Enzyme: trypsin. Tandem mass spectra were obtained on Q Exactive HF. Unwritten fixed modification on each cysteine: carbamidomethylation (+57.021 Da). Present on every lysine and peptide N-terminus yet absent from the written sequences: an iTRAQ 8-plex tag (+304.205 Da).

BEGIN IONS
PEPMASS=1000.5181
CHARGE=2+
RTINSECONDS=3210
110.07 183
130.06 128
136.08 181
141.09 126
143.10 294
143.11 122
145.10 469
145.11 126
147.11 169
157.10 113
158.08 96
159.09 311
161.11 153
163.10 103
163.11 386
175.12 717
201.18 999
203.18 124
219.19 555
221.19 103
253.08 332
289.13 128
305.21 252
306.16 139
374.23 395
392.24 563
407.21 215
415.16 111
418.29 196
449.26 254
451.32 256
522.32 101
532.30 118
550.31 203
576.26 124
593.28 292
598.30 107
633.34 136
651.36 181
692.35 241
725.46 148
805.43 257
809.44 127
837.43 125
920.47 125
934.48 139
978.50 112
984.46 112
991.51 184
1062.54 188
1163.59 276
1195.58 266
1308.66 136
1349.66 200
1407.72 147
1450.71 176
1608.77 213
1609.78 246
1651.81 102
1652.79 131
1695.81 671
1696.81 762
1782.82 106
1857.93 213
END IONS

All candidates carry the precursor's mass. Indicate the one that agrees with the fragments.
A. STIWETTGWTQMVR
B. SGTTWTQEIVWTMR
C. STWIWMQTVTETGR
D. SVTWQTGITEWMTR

B, namely SGTTWTQEIVWTMR.

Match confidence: secure, 99%
Annotation: W immonium = 159.09 | y1+ = 175.12 | y2-NH3+ = 289.13 | intact tag = 305.21 | y2+ = 306.16 | b1+ = 392.24 | y3+ = 407.21 | b2+ = 449.26 | a3+ = 522.32 | b3-H2O+ = 532.30 | b3+ = 550.31 | y4-NH3+ = 576.26 | y4+ = 593.28 | b4-H2O+ = 633.34 | b4+ = 651.36 | y5+ = 692.35 | y6+ = 805.43 | a5+ = 809.44 | b5+ = 837.43 | b6-H2O+ = 920.47 | y7+ = 934.48 | parent-H2O++ = 991.51 | y8+ = 1062.54 | y9+ = 1163.59 | b8+ = 1195.58 | b9+ = 1308.66 | y10+ = 1349.66 | b10+ = 1407.72 | y11+ = 1450.71 | y13+ = 1608.77 | y13+ iso1 = 1609.78